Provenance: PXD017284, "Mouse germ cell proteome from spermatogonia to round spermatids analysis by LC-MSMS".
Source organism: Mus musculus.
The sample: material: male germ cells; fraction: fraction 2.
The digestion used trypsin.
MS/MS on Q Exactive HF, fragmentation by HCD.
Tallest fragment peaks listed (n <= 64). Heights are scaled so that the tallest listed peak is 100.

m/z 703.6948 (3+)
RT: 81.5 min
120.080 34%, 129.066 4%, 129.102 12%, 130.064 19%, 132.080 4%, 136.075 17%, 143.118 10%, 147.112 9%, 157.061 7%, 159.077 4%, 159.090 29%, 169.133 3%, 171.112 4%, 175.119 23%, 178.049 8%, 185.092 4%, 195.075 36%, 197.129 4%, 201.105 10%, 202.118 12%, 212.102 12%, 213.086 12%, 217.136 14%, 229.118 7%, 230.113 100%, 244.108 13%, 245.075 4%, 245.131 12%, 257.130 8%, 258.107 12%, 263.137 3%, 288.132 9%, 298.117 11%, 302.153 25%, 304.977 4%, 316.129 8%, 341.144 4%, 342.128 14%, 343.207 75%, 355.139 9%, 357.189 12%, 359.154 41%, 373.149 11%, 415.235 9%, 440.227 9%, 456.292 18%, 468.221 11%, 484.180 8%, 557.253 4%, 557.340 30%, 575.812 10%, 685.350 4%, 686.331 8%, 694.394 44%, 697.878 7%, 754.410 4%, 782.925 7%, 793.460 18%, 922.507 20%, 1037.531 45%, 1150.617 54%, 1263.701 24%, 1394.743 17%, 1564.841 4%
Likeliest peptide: TQEWGLMILDEVHTIPAR
Conf.: high, 99%
Mods: none
Elemental formula: C94H149N25O28S
Calculated mass: 2108.0725 Da
Mass error: -4.7 ppm
Share of listed intensity explained: 77%
Cleavages seen: 15 of 17
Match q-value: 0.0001
From protein: General transcription and DNA repair factor IIH helicase/translocase subunit XPB (Ercc3, P49135)
Species: Mus musculus
Precursor neutral mass: 2108.063 Da
Stretches of unproven order: T1-Q2, P16-A17
Peaks accounted for:
int(GL-CO): 143.118
immonium W: 159.090
int(GL): 171.112
y1: 175.119
a2: 202.118
b2-H2O: 212.102
b2-NH3: 213.086
int(LM-CO): 217.136
int(LD): 229.118
b2: 230.113
int(WG): 244.108
int(DE): 245.075
int(LM): 245.131
int(QE): 258.107
int(EW-CO): 288.132
int(EW-H2O): 298.117
int(GLM): 302.153
int(EW): 316.129
b3-H2O: 341.144
b3-NH3: 342.128
y3: 343.207
int(EWG-H2O): 355.139
int(WGL): 357.189
b3: 359.154
int(EWG): 373.149
int(GLMI): 415.235
y4: 456.292
y5: 557.340
y10 2+: 575.812
y6: 694.394
y12 2+: 697.878
y13 2+: 754.410
y14 2+: 782.925
y7: 793.460
y8: 922.507
y9: 1037.531
y10: 1150.617
y11: 1263.701
y12: 1394.743
y14: 1564.841